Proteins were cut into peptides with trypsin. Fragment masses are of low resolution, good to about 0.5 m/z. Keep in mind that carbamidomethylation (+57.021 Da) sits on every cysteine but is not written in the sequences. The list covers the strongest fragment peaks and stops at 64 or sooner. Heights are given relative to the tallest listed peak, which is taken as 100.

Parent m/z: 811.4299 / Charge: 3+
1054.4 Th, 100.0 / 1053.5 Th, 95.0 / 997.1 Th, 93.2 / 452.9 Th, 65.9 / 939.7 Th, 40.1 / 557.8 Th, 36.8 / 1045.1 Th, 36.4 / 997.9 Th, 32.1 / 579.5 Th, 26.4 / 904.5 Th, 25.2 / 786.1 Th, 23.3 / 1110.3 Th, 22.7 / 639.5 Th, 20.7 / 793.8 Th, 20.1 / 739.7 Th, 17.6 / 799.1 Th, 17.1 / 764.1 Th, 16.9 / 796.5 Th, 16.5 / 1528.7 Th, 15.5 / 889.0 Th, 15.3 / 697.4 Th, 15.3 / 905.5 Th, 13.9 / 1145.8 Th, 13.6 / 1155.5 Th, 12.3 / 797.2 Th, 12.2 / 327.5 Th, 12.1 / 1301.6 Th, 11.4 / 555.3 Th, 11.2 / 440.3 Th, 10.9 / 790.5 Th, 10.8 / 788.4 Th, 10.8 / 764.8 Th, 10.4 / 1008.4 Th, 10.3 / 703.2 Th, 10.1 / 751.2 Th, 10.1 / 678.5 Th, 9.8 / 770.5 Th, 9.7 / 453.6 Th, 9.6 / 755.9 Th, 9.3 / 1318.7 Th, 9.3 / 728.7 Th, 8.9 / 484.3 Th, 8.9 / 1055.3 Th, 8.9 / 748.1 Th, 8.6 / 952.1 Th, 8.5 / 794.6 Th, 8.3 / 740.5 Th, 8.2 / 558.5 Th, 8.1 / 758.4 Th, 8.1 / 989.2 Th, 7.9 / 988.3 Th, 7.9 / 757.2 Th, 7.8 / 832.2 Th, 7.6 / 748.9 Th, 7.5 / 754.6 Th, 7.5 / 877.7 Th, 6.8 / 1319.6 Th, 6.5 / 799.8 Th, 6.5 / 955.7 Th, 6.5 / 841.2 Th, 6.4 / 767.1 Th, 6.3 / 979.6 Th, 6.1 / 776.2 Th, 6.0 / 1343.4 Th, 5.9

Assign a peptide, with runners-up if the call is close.
1) AAAILDTNANAEYPLPEVPHAVR	0.99

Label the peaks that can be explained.
y5 (579.5), y6 (678.5), y8 (904.5), y8++ (452.9), y10++ (557.8), y11++ (639.5), y13++ (739.7), y14++ (796.5), y15++ (832.2), y16++ (889.0), y17++ (939.7), y18++ (997.1), y19++ (1053.5), y20++ (1110.3), y21++ (1145.8), b5 (440.3), b6 (555.3), b8 (770.5), b10 (955.7), b12 (1155.5), b13 (1318.7), b15 (1528.7), b15++ (764.8), b11-H2O (1008.4), b15-H2O++ (755.9), y8 isotope (905.5), b13 isotope (1319.6)

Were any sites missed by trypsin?
Missed sites: 0.

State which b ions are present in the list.
b5, b6, b8, b10, b12, b13 and b15.

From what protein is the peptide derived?
Glyoxal oxidase (M408DRAFT_16683, A0A0C2XDS2), residues 315 to 337.

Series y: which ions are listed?
y5, y6, y8, y10, y11, y13, y14, y15, y16, y17, y18, y19, y20 and y21.